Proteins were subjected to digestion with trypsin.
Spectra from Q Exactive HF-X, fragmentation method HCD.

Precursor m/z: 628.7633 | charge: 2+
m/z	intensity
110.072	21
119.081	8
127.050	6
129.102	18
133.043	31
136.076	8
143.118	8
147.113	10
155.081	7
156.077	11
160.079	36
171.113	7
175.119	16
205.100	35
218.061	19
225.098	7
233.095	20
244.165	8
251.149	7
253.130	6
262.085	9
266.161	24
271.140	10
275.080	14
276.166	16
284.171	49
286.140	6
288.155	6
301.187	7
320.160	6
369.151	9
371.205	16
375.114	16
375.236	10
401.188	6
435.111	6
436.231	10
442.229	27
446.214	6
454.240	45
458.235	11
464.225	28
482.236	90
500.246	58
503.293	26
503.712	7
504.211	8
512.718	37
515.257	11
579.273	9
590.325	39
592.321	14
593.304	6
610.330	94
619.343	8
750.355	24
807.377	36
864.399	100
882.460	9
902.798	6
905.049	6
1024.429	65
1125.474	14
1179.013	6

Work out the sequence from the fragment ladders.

Precursor at m/z 628.7633 and 2+, hence neutral mass 1255.512 Da.

Here is the y series, read from the C-terminus and starting from water plus a proton (19.018):
y1 175.119: +156.101 = R
y2 276.166: +101.047 = T
y3 375.236: +99.070 = V
y? 503.293: +128.057 = perhaps Q, or A + G (order unknown)
y? 590.325: +87.032 = S
y? 750.355: +160.030 = C(+57.02)
y? 807.377: +57.022 = G
y? 864.399: +57.022 = G
y? 1024.429: +160.030 = C(+57.02)
y? 1125.474: +101.045 = T
Remaining mass between the last y ion and MH+: 131.05 = M

Reading, N- to C-terminus: MTC(+57.02)GGC(+57.02)S[128.057]VTR (unresolved stretches are given as masses).

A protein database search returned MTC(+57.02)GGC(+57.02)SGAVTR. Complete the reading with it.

GA accounts for the 128.057 gap (calc. 128.059).
Calculated mass 1255.511 Da; observed 1255.512 Da.

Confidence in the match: 99%
Fragment assignments:
y9	864.40
y10	1024.43
y6	590.33
y10^2	512.72
y8	807.38
a2	205.10
C(cam) immonium	133.04
y5	503.29
y7	750.36
b2	233.10
y1	175.12
y2	276.17
b3-H2O	375.11
C(+57.02)GG internal	275.08
y11	1125.47
y3	375.24
y10-H2O^2+i	504.21
y10-H2O^2	503.71
C(+57.02)GGC(+57.02) internal	435.11